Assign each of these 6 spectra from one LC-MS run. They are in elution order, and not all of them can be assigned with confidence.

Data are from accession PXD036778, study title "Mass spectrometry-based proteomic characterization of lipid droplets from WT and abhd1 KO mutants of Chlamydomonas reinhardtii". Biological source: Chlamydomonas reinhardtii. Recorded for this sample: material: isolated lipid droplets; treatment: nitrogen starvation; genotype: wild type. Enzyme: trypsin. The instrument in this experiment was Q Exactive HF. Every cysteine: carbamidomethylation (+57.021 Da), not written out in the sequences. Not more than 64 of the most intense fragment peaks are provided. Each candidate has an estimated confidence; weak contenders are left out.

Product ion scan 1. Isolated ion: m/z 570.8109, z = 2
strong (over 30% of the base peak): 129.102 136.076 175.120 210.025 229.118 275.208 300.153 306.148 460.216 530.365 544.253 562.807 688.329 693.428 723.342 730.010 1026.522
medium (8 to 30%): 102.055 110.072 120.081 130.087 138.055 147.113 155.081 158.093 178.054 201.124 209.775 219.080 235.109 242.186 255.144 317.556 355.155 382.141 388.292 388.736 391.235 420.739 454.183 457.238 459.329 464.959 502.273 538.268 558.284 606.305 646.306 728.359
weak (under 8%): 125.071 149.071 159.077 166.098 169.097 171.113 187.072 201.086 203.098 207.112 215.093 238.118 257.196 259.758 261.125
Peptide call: LDAM(ox)YAAIKK isolated at M+1, probability 99%
Mods: oxidation on M4
Observed mass: 1139.607 Da (M+1 peak)
Residues whose order the peaks leave open: none
Assignments: {"147.113": "y1", "275.208": "y2", "388.292": "y3", "459.329": "y4", "530.365": "y5", "693.428": "y6", "420.739": "y7^2", "1026.522": "y9", "229.118": "b2", "300.153": "b3", "129.102": "y1-H2O", "130.087": "y1-NH3", "257.196": "y2-H2O", "388.736": "y7-CH4SO^2", "688.329": "b7-CH4SO", "201.124": "a2", "382.141": "internal AM(ox)Y", "136.076": "immonium Y"}

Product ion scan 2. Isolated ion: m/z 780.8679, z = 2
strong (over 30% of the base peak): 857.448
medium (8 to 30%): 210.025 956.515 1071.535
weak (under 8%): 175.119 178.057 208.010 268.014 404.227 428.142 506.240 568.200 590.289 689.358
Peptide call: ASEGGSDVPAVADAASR isolated at M+1, probability 90%
Mods: none
Observed mass: 1559.721 Da (M+1 peak)
Residues whose order the peaks leave open: A1-S6, P9-A10, A12-D13, A14-S16
Assignments: {"175.119": "y1", "404.227": "y4", "590.289": "y6", "689.358": "y7", "857.448": "y9", "956.515": "y10", "1071.535": "y11"}

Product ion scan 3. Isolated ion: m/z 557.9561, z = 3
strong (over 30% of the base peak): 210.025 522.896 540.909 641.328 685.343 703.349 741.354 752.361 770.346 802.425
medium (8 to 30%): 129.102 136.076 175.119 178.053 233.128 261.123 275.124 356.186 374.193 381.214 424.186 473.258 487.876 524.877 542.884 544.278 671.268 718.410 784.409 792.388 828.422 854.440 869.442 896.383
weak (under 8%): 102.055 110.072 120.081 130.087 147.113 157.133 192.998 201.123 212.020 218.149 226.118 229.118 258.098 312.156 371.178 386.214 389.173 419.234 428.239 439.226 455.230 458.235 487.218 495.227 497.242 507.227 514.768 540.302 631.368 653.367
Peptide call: HHVVTEVVEPYYAK isolated at M+1, probability 99%
Mods: none
Observed mass: 1670.846 Da (M+1 peak)
Residues whose order the peaks leave open: T5-E6, V8-E9
Assignments: {"147.113": "y1", "218.149": "y2", "381.214": "y3", "544.278": "y4", "641.328": "y5", "869.442": "y7", "275.124": "b2", "374.193": "b3", "473.258": "b4", "703.349": "b6", "802.425": "b7", "129.102": "y1-H2O", "130.087": "y1-NH3", "201.123": "y2-NH3", "752.361": "y6-H2O", "356.186": "b3-H2O", "685.343": "b6-H2O", "784.409": "b7-H2O", "229.118": "internal EV", "233.128": "internal PY-CO", "261.123": "internal PY", "424.186": "internal PYY", "102.055": "immonium E", "110.072": "immonium H", "136.076": "immonium Y"}

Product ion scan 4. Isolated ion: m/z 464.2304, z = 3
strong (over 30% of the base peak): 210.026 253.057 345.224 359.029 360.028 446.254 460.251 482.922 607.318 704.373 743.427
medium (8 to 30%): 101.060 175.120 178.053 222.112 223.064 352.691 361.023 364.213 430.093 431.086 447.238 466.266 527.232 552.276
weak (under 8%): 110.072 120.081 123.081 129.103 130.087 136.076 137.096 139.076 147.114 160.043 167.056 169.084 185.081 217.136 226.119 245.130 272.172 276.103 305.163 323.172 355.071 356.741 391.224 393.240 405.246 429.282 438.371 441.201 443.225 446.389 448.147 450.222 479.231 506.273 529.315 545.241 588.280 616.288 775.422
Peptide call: GM(ox)APATAAPFN(deam)GLR, probability 98%
Mods: oxidation on M2 and deamidation on N11
Precursor mass error: -1.2 ppm
Observed mass: 1389.669 Da
Residues whose order the peaks leave open: G1-A3, P4-T6, G12-L13
Assignments: {"175.120": "y1", "345.224": "y3", "460.251": "y4", "607.318": "y5", "704.373": "y6", "352.691": "y6^2", "775.422": "y7", "276.103": "b3", "545.241": "b6", "443.225": "y4-NH3", "222.112": "y4-NH3^2", "527.232": "b6-H2O", "552.276": "b7-CH4SO", "120.081": "immonium F"}

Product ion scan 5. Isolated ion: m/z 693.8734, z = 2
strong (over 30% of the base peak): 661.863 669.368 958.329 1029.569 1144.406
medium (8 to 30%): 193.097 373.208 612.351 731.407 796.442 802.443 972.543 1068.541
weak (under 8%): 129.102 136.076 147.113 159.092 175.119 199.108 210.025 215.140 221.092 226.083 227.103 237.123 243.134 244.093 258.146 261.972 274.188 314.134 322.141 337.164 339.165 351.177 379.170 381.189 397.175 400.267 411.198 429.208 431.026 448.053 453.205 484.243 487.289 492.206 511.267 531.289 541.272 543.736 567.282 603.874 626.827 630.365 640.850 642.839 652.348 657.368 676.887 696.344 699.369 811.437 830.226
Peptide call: ENLGGLATVQEVR isolated at M+1, probability 99%
Mods: none
Observed mass: 1385.732 Da (M+1 peak)
Residues whose order the peaks leave open: E1-N2, G5-L6, T8-V9, Q10-E11
Assignments: {"175.119": "y1", "274.188": "y2", "531.289": "y4", "731.407": "y6", "802.443": "y7", "972.543": "y9", "1029.569": "y10", "244.093": "b2", "612.351": "y5-H2O", "226.083": "b2-H2O", "339.165": "b3-H2O", "397.175": "b4-NH3", "453.205": "b5-H2O", "567.282": "b6-NH3"}

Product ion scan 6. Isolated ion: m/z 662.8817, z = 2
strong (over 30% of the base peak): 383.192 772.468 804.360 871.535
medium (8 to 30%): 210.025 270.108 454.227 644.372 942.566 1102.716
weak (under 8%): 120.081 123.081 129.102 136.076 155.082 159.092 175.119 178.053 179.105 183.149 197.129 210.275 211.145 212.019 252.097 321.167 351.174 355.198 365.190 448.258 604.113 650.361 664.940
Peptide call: (fo)-GSPLAVGAEIVRK, probability 30% or GS(fo)PLAVGAEIVRK, probability 5% or something else, probability 65%
Observed mass: 1323.749 Da
Assignments (first sequence): {"772.468": "y7", "871.535": "y8", "942.566": "y9", "270.108": "b3", "383.192": "b4", "454.227": "b5", "129.102": "y1-H2O", "252.097": "b3-H2O", "355.198": "a4", "183.149": "internal PL-CO", "211.145": "internal PL"}